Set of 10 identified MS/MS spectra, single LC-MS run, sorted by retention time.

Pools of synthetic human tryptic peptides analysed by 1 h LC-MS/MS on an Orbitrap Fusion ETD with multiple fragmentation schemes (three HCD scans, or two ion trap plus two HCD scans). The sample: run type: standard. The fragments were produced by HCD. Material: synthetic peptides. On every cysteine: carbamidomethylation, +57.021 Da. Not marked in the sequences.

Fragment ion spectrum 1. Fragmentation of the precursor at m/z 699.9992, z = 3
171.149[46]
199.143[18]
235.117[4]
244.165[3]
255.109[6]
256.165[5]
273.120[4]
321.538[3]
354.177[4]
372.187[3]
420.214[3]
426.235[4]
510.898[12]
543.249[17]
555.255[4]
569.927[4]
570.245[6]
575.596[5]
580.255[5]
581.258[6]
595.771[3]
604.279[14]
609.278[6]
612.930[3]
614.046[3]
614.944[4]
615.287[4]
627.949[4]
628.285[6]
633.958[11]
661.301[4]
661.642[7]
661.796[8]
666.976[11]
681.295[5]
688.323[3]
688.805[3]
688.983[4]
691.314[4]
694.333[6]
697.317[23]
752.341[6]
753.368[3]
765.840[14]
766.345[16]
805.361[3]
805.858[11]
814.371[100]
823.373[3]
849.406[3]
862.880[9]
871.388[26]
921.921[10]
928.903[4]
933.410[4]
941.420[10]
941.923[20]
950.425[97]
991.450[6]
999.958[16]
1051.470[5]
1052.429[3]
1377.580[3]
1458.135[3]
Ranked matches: {"VVGTNPHADRNGGAATCASSR": 0.99}
Precursor mass error: -0.6 ppm
Matched intensity: 78%
Backbone bonds with an ion: 15 of 20
Order not fixed by the main ion series: N11-G13, A18-R21
Ions assigned:
814.371	y16^2
950.425	y19^2
171.149	a2
871.388	y17^2
697.317	y14^2
941.923	y19-NH3^2
199.143	b2
999.958	y20^2
766.345	y15^2 iso1
765.840	y15^2
604.279	y12^2
805.858	y16-NH3^2
666.976	y20^3
941.420	y19-H2O^2
921.921	y18^2
862.880	y17-NH3^2
661.796	y13^2
991.450	y20-NH3^2
694.333	parent-NH3^3
752.341	y7
255.109	internal GTN-H2O
580.255	y5
256.165	b3
681.295	y6
1051.470	y11
235.117	internal PH
273.120	internal GTN
614.944	y18^3
595.771	y12-NH3^2
372.187	internal VGTN
823.373	y8
420.214	y4
688.805	y14-NH3^2
805.361	y8-H2O

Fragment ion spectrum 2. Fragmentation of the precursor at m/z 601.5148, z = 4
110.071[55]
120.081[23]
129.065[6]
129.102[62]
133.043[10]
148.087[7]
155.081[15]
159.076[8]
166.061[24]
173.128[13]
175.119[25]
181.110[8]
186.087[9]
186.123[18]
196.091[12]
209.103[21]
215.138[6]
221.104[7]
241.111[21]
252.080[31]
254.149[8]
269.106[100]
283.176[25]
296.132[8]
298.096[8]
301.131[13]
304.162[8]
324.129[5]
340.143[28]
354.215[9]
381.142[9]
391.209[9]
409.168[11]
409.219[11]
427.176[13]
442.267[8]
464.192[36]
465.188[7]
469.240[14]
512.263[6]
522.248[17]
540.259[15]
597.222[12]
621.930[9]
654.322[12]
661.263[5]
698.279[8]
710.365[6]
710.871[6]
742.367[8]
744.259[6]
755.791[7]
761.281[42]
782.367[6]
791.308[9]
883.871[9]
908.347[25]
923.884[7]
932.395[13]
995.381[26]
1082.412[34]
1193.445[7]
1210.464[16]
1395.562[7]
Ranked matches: {"MHASLPGKADGQQSSFCHCER": 0.99}
Precursor mass error: -0.6 ppm
Matched intensity: 75%
Backbone bonds with an ion: 17 of 20
Order not fixed by the main ion series: M1-H2, G7-K8, G11-Q12
Ions assigned:
269.106	b2
110.071	Imm-H
761.281	y5
464.192	y3
1082.412	y8
340.143	b3
995.381	y7
283.176	internal PGK
175.119	y1
908.347	y6
120.081	Imm-F
241.111	a2
209.103	internal HA
186.123	internal GK
522.248	b5-H2O
1210.464	y9
540.259	b5
155.081	internal PG
469.240	internal PGKAD
932.395	y16^2
301.131	y4^2
427.176	b4
597.222	y9-NH3^2
409.168	b4-H2O
409.219	internal HASL
133.043	Imm-C(cam)
381.142	y5^2
883.871	y15^2
621.930	y16^3
186.087	internal GQ
354.215	internal PGKA
791.308	y13^2
298.096	internal CH
181.110	internal HA-CO
304.162	y2
698.279	y11^2
159.076	internal AS
923.884	y16-NH3^2
755.791	y12^2
1193.445	y9-NH3
1395.562	y11
744.259	y5-NH3
512.263	a5

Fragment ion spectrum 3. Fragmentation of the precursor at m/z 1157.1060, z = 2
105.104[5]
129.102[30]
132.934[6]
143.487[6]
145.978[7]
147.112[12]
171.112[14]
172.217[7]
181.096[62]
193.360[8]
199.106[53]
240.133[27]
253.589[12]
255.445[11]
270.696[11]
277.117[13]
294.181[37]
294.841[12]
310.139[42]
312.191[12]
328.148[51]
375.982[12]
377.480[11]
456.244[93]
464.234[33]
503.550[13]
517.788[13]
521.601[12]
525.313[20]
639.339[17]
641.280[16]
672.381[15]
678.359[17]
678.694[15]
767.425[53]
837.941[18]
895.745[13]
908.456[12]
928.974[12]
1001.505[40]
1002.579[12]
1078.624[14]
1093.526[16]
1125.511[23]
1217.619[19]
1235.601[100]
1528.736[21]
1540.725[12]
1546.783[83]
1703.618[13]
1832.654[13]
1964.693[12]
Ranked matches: {"PTIPTEKPTIPTEETTISTEK": 0.90}
Precursor mass error: -1.1 ppm
Matched intensity: 66%
Backbone bonds with an ion: 9 of 20
Order not fixed by the main ion series: P1-T2, P4-E6, P8-I10, P11-E13, E14-T15, T16-I17, S18-E20
Ions assigned:
1235.601	y11
456.244	internal PTEK
1546.783	y14
181.096	b2-H2O
199.106	b2
767.425	b7
328.148	internal PTE
310.139	internal PTE-H2O
1001.505	y18^2
294.181	b3-H2O
464.234	y4
129.102	y1-H2O
837.941	y15^2
639.339	b6
678.359	y6
171.112	a2
1078.624	b10
312.191	b3
908.456	y8
147.112	y1

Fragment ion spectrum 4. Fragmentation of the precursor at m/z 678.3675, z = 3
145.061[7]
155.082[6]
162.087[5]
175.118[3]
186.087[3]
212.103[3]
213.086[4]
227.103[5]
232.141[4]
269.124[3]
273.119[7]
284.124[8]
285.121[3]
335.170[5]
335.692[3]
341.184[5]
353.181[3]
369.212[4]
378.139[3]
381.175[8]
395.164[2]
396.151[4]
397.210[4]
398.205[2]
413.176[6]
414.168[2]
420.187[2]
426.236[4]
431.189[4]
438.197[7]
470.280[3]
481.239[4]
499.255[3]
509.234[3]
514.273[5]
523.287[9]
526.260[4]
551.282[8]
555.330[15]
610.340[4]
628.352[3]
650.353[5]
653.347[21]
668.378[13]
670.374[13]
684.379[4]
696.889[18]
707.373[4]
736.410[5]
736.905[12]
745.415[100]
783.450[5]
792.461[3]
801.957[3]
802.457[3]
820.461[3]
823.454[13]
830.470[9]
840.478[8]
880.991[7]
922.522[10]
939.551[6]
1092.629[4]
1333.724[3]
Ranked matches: {"SGQTGLPGPEGIVGIPGQRGR": 0.99}
Precursor mass error: -0.4 ppm
Matched intensity: 77%
Backbone bonds with an ion: 13 of 20
Order not fixed by the main ion series: S1-G2, P9-E10, G11-I12, G14-I15, P16-R19
Ions assigned:
745.415	y15^2
653.347	y6-NH3
696.889	y14^2
555.330	y11^2
668.378	y13^2
670.374	y6
823.454	y8-NH3
736.905	y15-NH3^2
922.522	y9-NH3
830.470	y17^2
840.478	y8
551.282	internal PGPEGI
381.175	internal PGPE
284.124	internal GPE
880.991	y18^2
145.061	b2
438.197	internal PGPEG
273.119	b3
939.551	y9
155.082	internal PG
413.176	b5-H2O
736.410	y15-H2O^2
227.103	internal PE
397.210	internal PEGI
1092.629	y11-NH3
526.260	b6-H2O
232.141	y2
431.189	b5
369.212	internal TGLP
802.457	y16^2 iso1
175.118	y1
470.280	y9^2
186.087	internal GQ
801.957	y16^2
335.692	y6^2

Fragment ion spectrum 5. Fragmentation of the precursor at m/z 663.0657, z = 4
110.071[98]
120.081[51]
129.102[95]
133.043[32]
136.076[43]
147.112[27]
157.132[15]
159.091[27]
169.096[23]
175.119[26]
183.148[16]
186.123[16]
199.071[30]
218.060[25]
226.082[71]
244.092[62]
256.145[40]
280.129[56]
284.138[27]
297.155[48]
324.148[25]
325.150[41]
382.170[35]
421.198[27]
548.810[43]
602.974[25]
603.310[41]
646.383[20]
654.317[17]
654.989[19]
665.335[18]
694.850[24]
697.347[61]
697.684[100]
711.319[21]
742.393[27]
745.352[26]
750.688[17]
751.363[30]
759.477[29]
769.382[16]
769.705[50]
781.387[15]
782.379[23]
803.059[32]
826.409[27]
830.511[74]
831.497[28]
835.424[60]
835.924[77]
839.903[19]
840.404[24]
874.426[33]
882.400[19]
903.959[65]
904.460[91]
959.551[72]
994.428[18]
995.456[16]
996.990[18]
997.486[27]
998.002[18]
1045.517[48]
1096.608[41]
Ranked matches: {"ENVGCPWHWCNIHEALIRTEK": 0.99}
Precursor mass error: -1.5 ppm
Matched intensity: 68%
Backbone bonds with an ion: 14 of 20
Order not fixed by the main ion series: E1-N2, C10-I12, I17-E20
Ions assigned:
697.684	y16^3 iso1
110.071	Imm-H
129.102	y1-H2O
904.460	y14^2 iso1
835.924	y13^2 iso1
830.511	y7
959.551	y8
226.082	b2-H2O
903.959	y14^2
244.092	b2
697.347	y16^3
835.424	y13^2
769.705	y18^3
1045.517	y16^2
548.810	y9^2
603.310	y14^3 iso1
1096.608	y9
325.150	b3-H2O
256.145	internal PW-CO
382.170	b4-H2O
133.043	Imm-C(cam)
759.477	y6
997.486	y15^2 iso1
284.138	internal PW
742.393	y12^2
826.409	y13-H2O^2
421.198	internal PWH
147.112	y1
159.091	Imm-W
602.974	y14^3
218.060	internal GC
646.383	y5
996.990	y15^2
750.688	y17^3

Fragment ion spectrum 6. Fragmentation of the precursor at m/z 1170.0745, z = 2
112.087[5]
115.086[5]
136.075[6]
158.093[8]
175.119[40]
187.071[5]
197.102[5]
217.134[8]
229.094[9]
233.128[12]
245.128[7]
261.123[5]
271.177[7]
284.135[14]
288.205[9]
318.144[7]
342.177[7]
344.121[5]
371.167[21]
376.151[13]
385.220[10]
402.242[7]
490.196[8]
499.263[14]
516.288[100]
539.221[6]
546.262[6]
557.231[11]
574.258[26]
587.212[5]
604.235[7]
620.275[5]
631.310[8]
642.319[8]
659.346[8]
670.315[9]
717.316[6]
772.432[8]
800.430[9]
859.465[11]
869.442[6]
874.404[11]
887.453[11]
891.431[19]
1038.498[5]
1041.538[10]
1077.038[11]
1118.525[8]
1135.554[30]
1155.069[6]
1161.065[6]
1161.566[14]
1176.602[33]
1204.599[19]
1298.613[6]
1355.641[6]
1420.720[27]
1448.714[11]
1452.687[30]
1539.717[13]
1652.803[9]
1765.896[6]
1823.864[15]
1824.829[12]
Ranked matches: {"GESSGRILSPGYPFPYDNNLR": 0.99}
Precursor mass error: +0.1 ppm
Matched intensity: 90%
Backbone bonds with an ion: 15 of 20
Order not fixed by the main ion series: G1-E2, S3-R6, P15-Y16
Ions assigned:
516.288	y4
175.119	y1
1176.602	a12
1135.554	y9
1452.687	y12
1420.720	a14
574.258	b6
891.431	y7
1204.599	b12
1823.864	b17
499.263	y4-NH3
1161.566	parent-NH3^2
376.151	internal PYD
1539.717	y13
233.128	internal YP-CO
859.465	a9
887.453	b9
874.404	y7-NH3
1448.714	b14
1077.038	y19^2
557.231	b6-NH3
385.220	y3-NH3
1041.538	b11
1652.803	y14
288.205	y2
670.315	b7-NH3
800.430	b8
229.094	internal NN
631.310	y5
1118.525	y9-NH3
772.432	a8
217.134	internal PF-CO
490.196	internal PYDN
158.093	y1-NH3
642.319	b13-H2O^2
271.177	y2-NH3
245.128	internal PF
604.235	internal PYDNN
402.242	y3
342.177	internal NNL
318.144	internal PGY
546.262	a6
717.316	internal PYDNNL
1298.613	y10
1765.896	y15
1161.065	parent-H2O^2
869.442	b9-H2O
1355.641	y11
136.075	Imm-Y
261.123	internal YP
1038.498	y8
187.071	b2
112.087	Imm-R-NH3
620.275	internal PFPYD
344.121	internal DNN

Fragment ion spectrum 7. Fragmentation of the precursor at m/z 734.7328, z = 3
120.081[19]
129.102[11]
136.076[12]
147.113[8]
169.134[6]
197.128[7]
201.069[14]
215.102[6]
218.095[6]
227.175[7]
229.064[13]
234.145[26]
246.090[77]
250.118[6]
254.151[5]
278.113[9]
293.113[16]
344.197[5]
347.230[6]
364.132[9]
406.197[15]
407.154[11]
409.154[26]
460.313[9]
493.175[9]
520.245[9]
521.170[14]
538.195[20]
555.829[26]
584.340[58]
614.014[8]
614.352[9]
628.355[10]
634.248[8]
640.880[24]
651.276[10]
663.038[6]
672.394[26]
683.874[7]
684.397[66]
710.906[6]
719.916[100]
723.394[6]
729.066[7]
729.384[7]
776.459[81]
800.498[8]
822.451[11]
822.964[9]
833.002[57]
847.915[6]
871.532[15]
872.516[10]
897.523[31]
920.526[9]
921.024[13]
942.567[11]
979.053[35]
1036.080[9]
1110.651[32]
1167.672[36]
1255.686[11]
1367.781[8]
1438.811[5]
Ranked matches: {"MNYELLASLGPAAAKPDLISK": 0.99}
Precursor mass error: -0.0 ppm
Matched intensity: 80%
Backbone bonds with an ion: 17 of 20
Order not fixed by the main ion series: P11-A12, A14-K15, P16-D17
Ions assigned:
719.916	y15^2
776.459	y16^2
246.090	b2
684.397	y14^2
584.340	y12^2
833.002	y17^2
1167.672	y12
979.053	y19^2
1110.651	y11
897.523	y18^2
555.829	y11^2
409.154	b3
234.145	y2
672.394	y6
640.880	y13^2
538.195	b4
293.113	internal YE
406.197	internal YEL
871.532	y8
521.170	b4-NH3
229.064	b2-NH3
136.076	Imm-Y
407.154	internal NYE
129.102	y1-H2O
942.567	y9
651.276	b5
278.113	internal NY
460.313	y4
1036.080	y20^2
634.248	b5-NH3
147.113	y1
1367.781	y14
227.175	internal LL
250.118	internal NY-CO
710.906	y15-H2O^2
347.230	y3
218.095	a2

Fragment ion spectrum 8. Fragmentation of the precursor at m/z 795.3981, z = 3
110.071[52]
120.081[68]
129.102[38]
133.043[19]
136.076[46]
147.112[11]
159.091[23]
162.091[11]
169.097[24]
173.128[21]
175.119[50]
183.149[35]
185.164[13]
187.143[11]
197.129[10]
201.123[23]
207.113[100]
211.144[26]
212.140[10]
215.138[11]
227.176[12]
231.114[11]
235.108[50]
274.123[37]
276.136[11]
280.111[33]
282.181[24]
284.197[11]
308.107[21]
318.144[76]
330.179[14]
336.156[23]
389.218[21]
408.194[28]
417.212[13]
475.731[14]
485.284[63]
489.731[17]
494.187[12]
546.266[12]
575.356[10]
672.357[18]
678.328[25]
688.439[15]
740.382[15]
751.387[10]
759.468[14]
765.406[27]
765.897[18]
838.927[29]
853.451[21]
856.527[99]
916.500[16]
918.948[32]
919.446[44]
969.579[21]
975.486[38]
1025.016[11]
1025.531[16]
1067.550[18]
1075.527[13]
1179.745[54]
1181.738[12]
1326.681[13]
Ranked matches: {"SFTVLCFWSTADVLNASGPRR": 0.90}
Precursor mass error: -0.8 ppm
Matched intensity: 50%
Backbone bonds with an ion: 8 of 20
Order not fixed by the main ion series: S1-F2, F7-W8, S9-D12, V13-R20
Ions assigned:
207.113	a2
318.144	b3-H2O
120.081	Imm-F
485.284	y9^2
235.108	b2
175.119	y1
919.446	y16^2 iso1
975.486	y17^2
274.123	internal LC
280.111	internal CF-CO
918.948	y16^2
838.927	y15^2
201.123	internal TV
159.091	Imm-W
336.156	b3
173.128	internal TV-CO
308.107	internal CF
133.043	Imm-C(cam)
1067.550	y10-NH3
672.357	y13^2
740.382	y7-NH3
1326.681	y13-NH3
417.212	b4-H2O
494.187	internal CFW
1025.016	y18^2

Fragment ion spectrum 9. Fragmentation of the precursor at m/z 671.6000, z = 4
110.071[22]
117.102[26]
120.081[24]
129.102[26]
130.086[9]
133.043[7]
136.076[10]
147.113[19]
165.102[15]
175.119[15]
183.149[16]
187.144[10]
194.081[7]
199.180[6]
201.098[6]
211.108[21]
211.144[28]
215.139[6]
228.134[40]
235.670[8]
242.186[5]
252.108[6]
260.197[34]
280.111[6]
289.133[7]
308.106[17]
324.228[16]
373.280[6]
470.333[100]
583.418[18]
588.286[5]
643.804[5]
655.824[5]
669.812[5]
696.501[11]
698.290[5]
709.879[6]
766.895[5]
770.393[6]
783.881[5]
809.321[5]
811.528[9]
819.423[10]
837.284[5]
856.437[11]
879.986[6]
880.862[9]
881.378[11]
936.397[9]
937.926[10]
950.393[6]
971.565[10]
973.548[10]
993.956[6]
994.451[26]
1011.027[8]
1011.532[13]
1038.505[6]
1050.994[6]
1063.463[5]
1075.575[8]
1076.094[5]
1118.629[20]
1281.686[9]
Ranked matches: {"VQFCKFDLINHYFCDLLPLLK": 0.99}
Precursor mass error: +0.2 ppm
Matched intensity: 74%
Backbone bonds with an ion: 17 of 20
Order not fixed by the main ion series: V1-Q2, C4-K5, F6-D7
Ions assigned:
470.333	y4
228.134	b2
260.197	y2
211.144	internal LP
994.451	b15^2
129.102	y1-H2O
120.081	Imm-F
110.071	Imm-H
211.108	b2-NH3
1118.629	y9
147.113	y1
583.418	y5
308.106	internal FC
324.228	internal LLP
183.149	internal LP-CO
1011.532	y16^2 iso1
696.501	y6
971.565	y8
819.423	y19^3
136.076	Imm-Y
187.144	y3^2
130.086	y1-NH3
1281.686	y10
811.528	y7
1011.027	y16^2
235.670	y4^2
289.133	internal CK
133.043	Imm-C(cam)
709.879	y11^2
879.986	y14^2
1038.505	b8
373.280	y3
1050.994	b16^2
770.393	y18^3
280.111	internal FC-CO
252.108	internal NH
766.895	y12^2
242.186	y2-H2O

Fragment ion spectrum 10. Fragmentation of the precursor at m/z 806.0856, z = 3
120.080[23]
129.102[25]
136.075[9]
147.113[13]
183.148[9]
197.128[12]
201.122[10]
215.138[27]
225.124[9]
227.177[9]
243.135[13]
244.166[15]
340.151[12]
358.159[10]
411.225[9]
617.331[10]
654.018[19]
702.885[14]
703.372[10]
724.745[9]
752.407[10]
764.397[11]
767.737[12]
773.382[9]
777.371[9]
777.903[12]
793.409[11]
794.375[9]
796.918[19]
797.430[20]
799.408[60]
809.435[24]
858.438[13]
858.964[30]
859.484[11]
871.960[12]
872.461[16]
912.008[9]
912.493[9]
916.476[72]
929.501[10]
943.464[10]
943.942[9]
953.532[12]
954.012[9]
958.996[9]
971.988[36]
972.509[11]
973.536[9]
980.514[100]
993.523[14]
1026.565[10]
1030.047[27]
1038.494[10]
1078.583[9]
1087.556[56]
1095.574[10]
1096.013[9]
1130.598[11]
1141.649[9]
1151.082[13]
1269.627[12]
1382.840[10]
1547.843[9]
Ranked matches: {"ELDVQDVNVAITMCVLGLRDR": 0.90}
Precursor mass error: +4.1 ppm
Matched intensity: 41%
Backbone bonds with an ion: 8 of 20
Order not fixed by the main ion series: E1-L2, A10-R21
Ions assigned:
980.514	y17^2
916.476	y16^2
1087.556	y19^2
971.988	y17-NH3^2
858.964	y15^2
215.138	a2
1030.047	y18^2
809.435	y14^2
702.885	y12^2
243.135	b2
340.151	b3-H2O
358.159	b3
752.407	y13^2
225.124	b2-H2O